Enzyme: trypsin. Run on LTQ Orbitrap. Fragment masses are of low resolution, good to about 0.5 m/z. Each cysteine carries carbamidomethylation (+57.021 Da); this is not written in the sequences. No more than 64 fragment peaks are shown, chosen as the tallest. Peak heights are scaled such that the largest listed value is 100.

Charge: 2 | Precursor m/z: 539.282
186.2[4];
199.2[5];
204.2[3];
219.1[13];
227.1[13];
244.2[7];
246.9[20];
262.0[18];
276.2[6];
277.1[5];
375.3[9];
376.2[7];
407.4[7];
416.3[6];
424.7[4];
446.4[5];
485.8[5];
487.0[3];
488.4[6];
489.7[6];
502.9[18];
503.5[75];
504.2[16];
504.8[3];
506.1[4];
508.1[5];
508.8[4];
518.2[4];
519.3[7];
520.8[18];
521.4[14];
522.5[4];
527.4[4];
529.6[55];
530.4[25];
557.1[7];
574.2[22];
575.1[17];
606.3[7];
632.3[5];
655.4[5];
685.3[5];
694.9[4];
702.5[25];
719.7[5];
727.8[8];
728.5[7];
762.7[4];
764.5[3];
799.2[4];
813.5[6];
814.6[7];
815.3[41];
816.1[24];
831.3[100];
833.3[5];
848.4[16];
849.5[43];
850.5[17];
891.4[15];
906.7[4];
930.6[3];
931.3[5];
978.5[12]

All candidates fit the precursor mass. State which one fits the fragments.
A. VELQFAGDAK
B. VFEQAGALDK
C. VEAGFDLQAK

Best fit: B
For the b and y ions, the match counts are 5 for A, 17 for B and 7 for C.

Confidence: secure
Peak annotations:
219.1 a2
246.9 b2
262.0 y2
375.3 y3
503.5 y5
504.2 b4
530.4 prec-H2O(2+)
574.2 y6
632.3 b6
702.5 y7
799.2 b8-NH3
831.3 y8
931.3 b9
978.5 y9